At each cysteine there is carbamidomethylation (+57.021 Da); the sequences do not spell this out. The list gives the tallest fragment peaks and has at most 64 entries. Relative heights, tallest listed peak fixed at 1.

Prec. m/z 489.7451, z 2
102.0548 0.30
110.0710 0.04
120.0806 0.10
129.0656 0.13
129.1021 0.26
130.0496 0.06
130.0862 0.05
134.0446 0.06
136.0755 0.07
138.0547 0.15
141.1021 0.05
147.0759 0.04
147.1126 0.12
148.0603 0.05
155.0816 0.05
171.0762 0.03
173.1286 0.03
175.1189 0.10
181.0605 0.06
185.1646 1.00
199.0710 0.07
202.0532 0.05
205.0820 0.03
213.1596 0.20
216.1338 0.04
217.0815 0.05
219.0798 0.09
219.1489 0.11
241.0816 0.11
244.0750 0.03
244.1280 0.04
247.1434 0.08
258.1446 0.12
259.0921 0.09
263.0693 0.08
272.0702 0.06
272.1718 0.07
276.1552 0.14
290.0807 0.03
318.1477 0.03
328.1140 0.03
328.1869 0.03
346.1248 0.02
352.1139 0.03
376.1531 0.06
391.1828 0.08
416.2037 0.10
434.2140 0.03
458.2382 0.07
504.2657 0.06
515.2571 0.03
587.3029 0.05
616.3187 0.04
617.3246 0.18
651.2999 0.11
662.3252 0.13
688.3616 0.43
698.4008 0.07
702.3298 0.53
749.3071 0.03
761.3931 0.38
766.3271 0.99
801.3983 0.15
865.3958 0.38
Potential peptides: {"LVDM[+15.9949]LDEK": 0.99}
Formula: C41H71N9O16S
Calculated mass: 977.4739 Da
Mass error: +1.7 ppm
Intensity explained: 57%
Bonds covered: 7 of 7
Observed mass: 977.476 Da
Fragment ions:
102.05 imm(E)
129.10 y1-H2O
130.09 y1-NH3
147.11 y1
185.16 a2
213.16 b2
258.14 y2-H2O
263.07 internal DM[+15.9949]
276.16 y2
328.19 b3
376.15 internal DM[+15.9949]L
391.18 y3
504.27 y4
587.30 y5-CH4SO
651.30 y5
702.33 y6-CH4SO
749.31 y6-NH3
766.33 y6
801.40 y7-CH4SO
865.40 y7

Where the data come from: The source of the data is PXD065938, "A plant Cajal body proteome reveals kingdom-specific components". The sample was prepared from Nicotiana benthamiana. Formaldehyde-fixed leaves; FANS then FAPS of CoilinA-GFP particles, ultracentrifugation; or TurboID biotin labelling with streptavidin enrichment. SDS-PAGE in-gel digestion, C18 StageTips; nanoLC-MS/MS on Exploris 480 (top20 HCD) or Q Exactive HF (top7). The sample: material: leaf nuclear fractions and isolated Cajal bodies; extract: fluorescence-activated sorted nuclei and particles, crosslink reversed; method: label-free, Orbitrap Exploris 480, top20 HCD; pooled peak list. Protease used: trypsin. Fragments with a clear isotope pattern were recalculated as singly charged ions.